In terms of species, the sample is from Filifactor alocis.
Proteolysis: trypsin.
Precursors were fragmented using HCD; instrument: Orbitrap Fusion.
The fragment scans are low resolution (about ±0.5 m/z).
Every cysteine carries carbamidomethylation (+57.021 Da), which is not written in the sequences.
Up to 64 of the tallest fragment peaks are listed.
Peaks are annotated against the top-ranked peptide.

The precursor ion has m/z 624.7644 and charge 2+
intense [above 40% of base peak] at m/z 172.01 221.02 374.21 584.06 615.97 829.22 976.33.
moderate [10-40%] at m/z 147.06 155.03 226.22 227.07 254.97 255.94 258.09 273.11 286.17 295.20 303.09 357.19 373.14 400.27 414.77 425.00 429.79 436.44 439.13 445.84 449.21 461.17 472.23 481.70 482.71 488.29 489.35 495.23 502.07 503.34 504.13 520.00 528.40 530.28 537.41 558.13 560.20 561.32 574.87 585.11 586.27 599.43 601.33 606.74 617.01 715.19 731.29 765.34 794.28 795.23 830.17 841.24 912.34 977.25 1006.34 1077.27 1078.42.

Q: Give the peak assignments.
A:
* 147.06 = y1
* 439.13 = y3
* 586.27 = y4
* 715.19 = y5
* 829.22 = y6
* 976.33 = y7
* 1077.27 = y8
* 172.01 = b2
* 273.11 = b3
* 258.09 = y2-H2O
* 155.03 = b2-NH3
* 254.97 = b3-H2O
* 615.97 = p-H2O++
* 830.17 = y6 13C
* 977.25 = y7 13C

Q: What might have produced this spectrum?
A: GNTFNEM(ox)YEK - 99%

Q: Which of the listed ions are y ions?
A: y1, y3, y4, y5, y6, y7 and y8.

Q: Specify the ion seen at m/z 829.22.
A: At m/z 829.22 the ion is y6, which denotes the last 6 residues (NEMYEK), charge 1+.